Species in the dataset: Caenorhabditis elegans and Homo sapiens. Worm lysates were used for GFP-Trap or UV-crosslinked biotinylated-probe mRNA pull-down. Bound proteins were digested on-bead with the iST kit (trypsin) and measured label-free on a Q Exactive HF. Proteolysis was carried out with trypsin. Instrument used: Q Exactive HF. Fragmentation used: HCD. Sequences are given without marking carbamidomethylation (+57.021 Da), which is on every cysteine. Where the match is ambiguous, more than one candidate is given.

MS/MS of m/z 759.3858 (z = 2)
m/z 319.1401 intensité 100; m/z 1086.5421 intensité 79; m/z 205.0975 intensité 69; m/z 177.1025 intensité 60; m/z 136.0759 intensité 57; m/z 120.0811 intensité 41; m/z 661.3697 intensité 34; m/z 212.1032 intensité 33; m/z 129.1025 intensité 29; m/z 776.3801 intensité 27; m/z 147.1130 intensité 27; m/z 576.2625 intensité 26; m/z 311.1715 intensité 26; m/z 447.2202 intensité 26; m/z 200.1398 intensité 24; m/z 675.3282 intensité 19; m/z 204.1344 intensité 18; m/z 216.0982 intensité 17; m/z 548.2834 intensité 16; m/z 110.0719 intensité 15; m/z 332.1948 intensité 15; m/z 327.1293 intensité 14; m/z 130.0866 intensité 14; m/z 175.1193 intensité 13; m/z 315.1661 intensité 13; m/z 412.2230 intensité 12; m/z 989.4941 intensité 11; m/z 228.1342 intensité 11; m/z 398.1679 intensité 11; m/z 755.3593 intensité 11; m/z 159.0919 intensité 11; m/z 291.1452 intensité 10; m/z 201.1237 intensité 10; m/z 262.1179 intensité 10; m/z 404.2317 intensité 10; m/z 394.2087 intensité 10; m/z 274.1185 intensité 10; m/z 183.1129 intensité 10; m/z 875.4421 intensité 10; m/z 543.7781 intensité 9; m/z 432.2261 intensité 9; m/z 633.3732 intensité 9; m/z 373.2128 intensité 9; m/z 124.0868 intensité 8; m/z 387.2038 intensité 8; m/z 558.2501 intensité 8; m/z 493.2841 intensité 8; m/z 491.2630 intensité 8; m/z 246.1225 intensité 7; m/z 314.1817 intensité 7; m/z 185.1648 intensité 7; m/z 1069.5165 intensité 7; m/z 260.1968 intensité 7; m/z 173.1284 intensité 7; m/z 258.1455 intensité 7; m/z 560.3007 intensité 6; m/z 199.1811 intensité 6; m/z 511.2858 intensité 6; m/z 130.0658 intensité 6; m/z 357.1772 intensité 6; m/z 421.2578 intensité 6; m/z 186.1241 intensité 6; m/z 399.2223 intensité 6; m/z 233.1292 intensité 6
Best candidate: GFNLPNVTVEDQGK (secure)
Modified residues: none | Molecular formula: C66H104N18O23 | Error: +3.2 ppm | Bonds covered: 12 of 13 | Source protein: Small ribosomal subunit protein eS17 (rps-17, O01692) | Specificity: one end was not made by the enzyme | Stretches of unproven order: G1-F2
Peak labels: 120.08 [immonium F] | 129.10 [y1-H2O] | 130.09 [y1-NH3] | 147.11 [y1] | 173.13 [internal VT-CO] | 177.10 [a2] | 183.11 [internal VT-H2O] | 186.12 [y2-H2O] | 200.14 [internal NL-CO] | 201.12 [internal VT] | 204.13 [y2] | 205.10 [b2] | 212.10 [internal PN] | 228.13 [internal NL] | 262.12 [internal FN] | 291.15 [a3] | 311.17 [internal PNV] | 314.18 [y3-H2O] | 315.17 [y3-NH3] | 319.14 [b3] | 332.19 [y3] | 404.23 [a4] | 432.23 [b4] | 447.22 [y4] | 511.29 [internal PNVTV] | 543.78 [y10++] | 558.25 [y5-H2O] | 576.26 [y5] | 675.33 [y6] | 776.38 [y7] | 875.44 [y8] | 989.49 [y9] | 1069.52 [y10-NH3] | 1086.54 [y10]